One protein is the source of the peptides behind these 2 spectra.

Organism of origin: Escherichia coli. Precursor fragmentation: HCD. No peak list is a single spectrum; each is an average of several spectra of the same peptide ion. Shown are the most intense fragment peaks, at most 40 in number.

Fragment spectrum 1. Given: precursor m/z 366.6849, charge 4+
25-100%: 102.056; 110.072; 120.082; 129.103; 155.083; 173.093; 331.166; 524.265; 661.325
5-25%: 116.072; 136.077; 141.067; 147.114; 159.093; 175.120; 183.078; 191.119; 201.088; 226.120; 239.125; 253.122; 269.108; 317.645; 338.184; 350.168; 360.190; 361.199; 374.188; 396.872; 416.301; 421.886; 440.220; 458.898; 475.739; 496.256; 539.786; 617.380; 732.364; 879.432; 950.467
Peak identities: 361.199 = y2 +RW, 524.265 = y3 +Y, 661.325 = y4 +H, 331.166 = y4 2+, 879.432 = y6 +FA, 440.220 = y6 2+, 950.467 = y7 +A, 475.739 = y7 2+, 539.786 = y8 2+ +K, 360.190 = y8 3+, 421.886 = y10 3+ +AN, 201.088 = b2 +AE, 183.078 = b2-H2O, 496.256 = b5-H2O, 173.093 = a2, 732.364 = precursor 2+, 102.056 = Imm-E, 110.072 = Imm-H, 120.082 = Imm-F, 136.077 = Imm-Y, 159.093 = Imm-W
Match: AEANKAFAHYRW
Est. probability: 0.99
Also possible: nothing close

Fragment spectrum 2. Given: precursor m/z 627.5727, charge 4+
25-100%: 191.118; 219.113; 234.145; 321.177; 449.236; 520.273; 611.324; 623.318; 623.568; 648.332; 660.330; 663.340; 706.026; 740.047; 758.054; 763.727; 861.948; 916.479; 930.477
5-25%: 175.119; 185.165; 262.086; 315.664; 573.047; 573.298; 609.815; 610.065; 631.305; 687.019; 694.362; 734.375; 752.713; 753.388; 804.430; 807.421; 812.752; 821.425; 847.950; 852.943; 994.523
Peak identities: 234.145 = y2 +SK, 321.177 = y3 +S, 449.236 = y5 +GA, 520.273 = y6 +A, 648.332 = y7 +Q, 694.362 = y18 3+, 740.047 = y19 3+ +H, 763.727 = y20 3+ +A, 573.047 = y20 4+, 812.752 = y21 3+ +F, 609.815 = y21 4+, 219.113 = b2 +AF, 861.948 = b14 2+, 930.477 = b15 2+ +H, 663.340 = b16 3+ +Q, 687.019 = b17 3+ +A, 706.026 = b18 3+ +G, 631.305 = y7-NH3, 315.664 = y7-H2O 2+, 852.943 = b14-H2O 2+, 191.118 = a2, 573.298 = y20 4+ M+1, 610.065 = y21 4+ M+1
Match: AFAHYRWLSLRSFSHQAGASSK
Est. probability: 0.99
Also possible: nothing close

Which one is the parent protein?
Small ribosomal subunit protein uS7 (rpsG, P02359).

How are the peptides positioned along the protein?
AEANKAFAHYRW (145-156), AFAHYRWLSLRSFSHQAGASSK (150-171).

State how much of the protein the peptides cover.
Residues covered: 27; residues in the protein: 179; coverage: 15%.